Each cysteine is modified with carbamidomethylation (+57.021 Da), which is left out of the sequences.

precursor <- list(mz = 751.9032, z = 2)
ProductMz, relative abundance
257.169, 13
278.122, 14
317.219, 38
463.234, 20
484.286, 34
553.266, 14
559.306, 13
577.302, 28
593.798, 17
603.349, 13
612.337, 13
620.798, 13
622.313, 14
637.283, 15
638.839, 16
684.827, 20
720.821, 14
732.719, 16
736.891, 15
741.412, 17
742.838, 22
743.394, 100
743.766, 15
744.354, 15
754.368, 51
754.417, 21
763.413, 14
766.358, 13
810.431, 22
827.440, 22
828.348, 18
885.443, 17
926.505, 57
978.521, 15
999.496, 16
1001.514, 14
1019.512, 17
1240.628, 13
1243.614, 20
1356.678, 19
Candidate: RVLDQQSVMEGLK
Chance of being right: 99%
Chemical formula: C63H111N19O21S; Calculated monoisotopic mass: 1501.7923 Da; Precursor mass error: -0.3 ppm; Backbone bonds with an ion: 8 of 12; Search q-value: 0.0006; Precursor neutral mass: 1501.792 Da; Stretches of unproven order: R1-D4, M9-E10
Annotated peaks: y(3) (317.22), b(4) (484.29), y(5) (577.30), b(10)++ (593.80), b(5) (612.34), b(11)++ (622.31), prec-NH3++ (743.39), y(7) (763.41), b(7) (827.44), b(8) (926.51), y(9)-H2O (1001.51), y(9) (1019.51), b(11) (1243.61), b(12) (1356.68)

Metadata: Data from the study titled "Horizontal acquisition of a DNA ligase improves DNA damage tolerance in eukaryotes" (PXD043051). The sample was taken from Adineta vaga. Digestion enzyme: trypsin. The spectra were recorded on timsTOF Pro.